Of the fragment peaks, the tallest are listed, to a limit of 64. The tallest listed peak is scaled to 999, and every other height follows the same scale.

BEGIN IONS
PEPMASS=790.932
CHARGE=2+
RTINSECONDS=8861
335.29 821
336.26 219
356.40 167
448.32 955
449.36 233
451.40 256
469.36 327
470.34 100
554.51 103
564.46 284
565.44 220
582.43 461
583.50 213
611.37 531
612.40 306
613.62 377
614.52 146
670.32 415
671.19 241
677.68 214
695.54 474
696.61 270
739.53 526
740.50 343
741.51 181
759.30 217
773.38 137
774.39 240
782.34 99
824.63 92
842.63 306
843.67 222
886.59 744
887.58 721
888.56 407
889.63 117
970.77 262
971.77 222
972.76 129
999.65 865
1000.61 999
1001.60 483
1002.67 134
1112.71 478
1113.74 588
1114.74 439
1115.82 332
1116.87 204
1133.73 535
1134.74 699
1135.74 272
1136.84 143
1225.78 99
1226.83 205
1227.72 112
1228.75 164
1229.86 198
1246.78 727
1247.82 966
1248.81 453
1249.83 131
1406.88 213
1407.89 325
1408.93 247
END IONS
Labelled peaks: y2 at 335.29, b3 at 356.40, y3 at 448.32, y3 13C at 449.36, b4-H2O at 451.40, b4 at 469.36, b4 13C at 470.34, a5 at 554.51, b5-H2O at 564.46, b5 at 582.43, b5 13C at 583.50, y4 at 611.37, y9++ at 613.62, b6 at 695.54, b6 13C at 696.61, y5 at 739.53, parent-H2O++ at 782.34, b7-H2O at 824.63, b7 at 842.63, y6 at 886.59, b8 at 970.77, y7 at 999.65, y8 at 1112.71, b9 at 1133.73, y9 at 1225.78, b10-H2O at 1228.75, b10-NH3 at 1229.86, b10 at 1246.78, b11 at 1406.88
Call: ELLLLLM(ox)QYLC(cam)R
Probability correct: 0.99
Mods: oxidation on M7 and carbamidomethylation on C11
Theoretical neutral mass: 1579.8466 Da
Matched intensity: 49%
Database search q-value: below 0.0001
Residues the ladder does not order: E1-L3

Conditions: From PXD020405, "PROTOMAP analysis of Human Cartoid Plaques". The sample was sourced from Homo sapiens. 100 µg protein extract separated on 10% SDS-PAGE; each lane cut into 22 bands, in-gel trypsin digestion; label-free LC-MS/MS on LTQ or LTQ Orbitrap Velos. Sample conditions: material: carotid atherosclerotic plaque tissue; clinical group: carotid atherosclerosis; method: SDS-PAGE in-gel tryptic digest, label-free LC-MS/MS; fraction: gel band 2. Digestion of the proteins employed trypsin. The method of fragmentation was CID. Fragment tolerance: 0.5 m/z.